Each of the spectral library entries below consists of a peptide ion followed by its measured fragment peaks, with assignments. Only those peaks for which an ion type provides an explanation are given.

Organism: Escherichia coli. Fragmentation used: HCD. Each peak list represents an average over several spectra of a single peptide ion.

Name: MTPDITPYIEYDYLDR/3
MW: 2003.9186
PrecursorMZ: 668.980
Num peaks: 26
175.119 82 y1
185.093 7 PD-28 internal
197.129 7 IT-18 internal
205.100 43 a2
213.087 77 PD internal
215.139 16 IT internal
233.095 31 b2
233.128 35 PY-28 internal
243.133 12 IE internal
261.123 33 PY internal
290.145 17 y2
314.135 6 TPD internal
326.171 37 PDI internal
374.208 8 PYI internal
403.231 27 y3
524.274 6 PDITP internal
566.295 80 y4
641.297 16 b6-18
659.315 15 b6
681.318 71 y5
687.333 21 PDITPY internal
844.389 100 y6
955.415 18 y7-18
973.424 72 y7
1086.509 31 y8
1346.625 26 y10
How sure: very high, 99%

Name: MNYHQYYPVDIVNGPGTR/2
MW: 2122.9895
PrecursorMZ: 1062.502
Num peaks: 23
175.121 10 y1
246.093 9 b2
266.127 13 HQ internal
409.158 6 b3
487.266 9 y5
518.224 19 a4
546.216 23 b4
601.309 8 y6
674.276 39 b5
700.376 7 y7
809.346 7 a6
813.463 25 y8
837.339 32 b6
858.434 13 y15(2+)
928.492 8 y9
972.411 9 a7
1000.404 28 b7
1124.614 100 y11
1287.678 47 y12
1311.564 5 b10
1450.745 50 y13
1561.783 12 y14-17
1578.804 27 y14
How sure: very high, 99%

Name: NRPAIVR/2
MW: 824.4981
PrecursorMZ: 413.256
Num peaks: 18
112.087 14 imm. R-17
158.092 18 y1-17
169.097 17 PA internal
175.119 83 y1
254.125 49 b2-17
257.161 12 y2-17
271.152 22 b2
278.185 14 y5(2+)
282.181 13 PAI internal
387.272 9 y3
404.743 20 prec-17(2+)
439.241 25 b4
458.309 17 y4
524.331 24 a5
552.326 35 b5
555.362 100 y5
623.399 19 a6
651.394 9 b6
How sure: very high, 99%

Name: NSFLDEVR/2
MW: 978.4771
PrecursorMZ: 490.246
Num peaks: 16
72.081 17 imm. V
84.045 9 imm. E-18
86.097 100 imm. L/I
87.055 10 a1
88.039 6 imm. D
102.055 5 imm. E
120.081 78 imm. F
158.092 5 y1-17
174.088 7 a2
175.119 28 y1
207.113 25 SF-28 internal
235.108 8 SF internal
274.187 11 y2
403.230 6 y3
518.254 7 y4
631.339 18 y5
How sure: very high, 99%

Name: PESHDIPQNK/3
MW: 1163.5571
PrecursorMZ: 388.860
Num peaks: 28
84.045 11 imm. E-18
84.081 45 imm. K-17
86.097 100 imm. L/I
87.056 9 imm. N
88.040 11 imm. D
110.072 32 imm. H
129.102 47 y1-18
130.086 16 y1-17
147.113 21 y1
198.124 9 PQ-28 internal
199.108 10 a2
225.098 12 SH internal
226.100 18 b4(2+)
226.118 47 PQ internal
243.637 9 y4(2+)
244.128 8 y2-17
253.093 11 HD internal
261.155 41 y2
283.613 39 b5(2+)
340.125 21 SHD internal
340.161 14 PQN internal
371.203 10 y3-18
372.187 16 y3-17
451.194 10 b4
469.168 12 ESHD internal
486.267 64 y4
566.220 54 b5
679.304 10 b6
How sure: very high, 99%